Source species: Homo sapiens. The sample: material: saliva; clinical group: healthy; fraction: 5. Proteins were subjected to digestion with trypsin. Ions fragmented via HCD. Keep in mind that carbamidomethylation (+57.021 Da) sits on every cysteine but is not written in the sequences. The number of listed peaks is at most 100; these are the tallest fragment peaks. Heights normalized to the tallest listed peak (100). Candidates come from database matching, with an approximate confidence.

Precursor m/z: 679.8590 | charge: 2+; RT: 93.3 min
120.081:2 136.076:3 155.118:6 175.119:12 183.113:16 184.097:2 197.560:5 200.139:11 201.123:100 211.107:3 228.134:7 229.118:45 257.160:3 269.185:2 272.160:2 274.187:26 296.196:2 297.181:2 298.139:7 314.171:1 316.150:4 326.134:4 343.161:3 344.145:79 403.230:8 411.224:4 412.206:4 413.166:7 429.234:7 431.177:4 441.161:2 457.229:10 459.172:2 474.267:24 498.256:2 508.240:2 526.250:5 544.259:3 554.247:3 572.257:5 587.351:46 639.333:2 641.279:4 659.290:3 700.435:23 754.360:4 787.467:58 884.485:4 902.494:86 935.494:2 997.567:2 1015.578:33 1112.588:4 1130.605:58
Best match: DLDLDSIIAEVR
Posterior probability: 0.70
Runners-up: N[+0.9840]LDLDSIIAEVR (0.20)
Identified fragments for the first candidate: y1 at 175.12; a2 at 201.12; b2-H2O at 211.11; b2 at 229.12; y2-NH3 at 257.16; y2 at 274.19; int. IAE at 314.17; a3 at 316.15; b3-H2O at 326.13; b3 at 344.15; y3 at 403.23; a4 at 429.23; int. DLDS at 431.18; b4 at 457.23; y4 at 474.27; a5 at 544.26; b5-H2O at 554.25; b5 at 572.26; y5 at 587.35; b6-H2O at 641.28; b6 at 659.29; y6 at 700.44; b7-H2O at 754.36; y7 at 787.47; y8-H2O at 884.49; y8 at 902.49; y9-H2O at 997.57; y9 at 1015.58; y10-H2O at 1112.59; y10 at 1130.61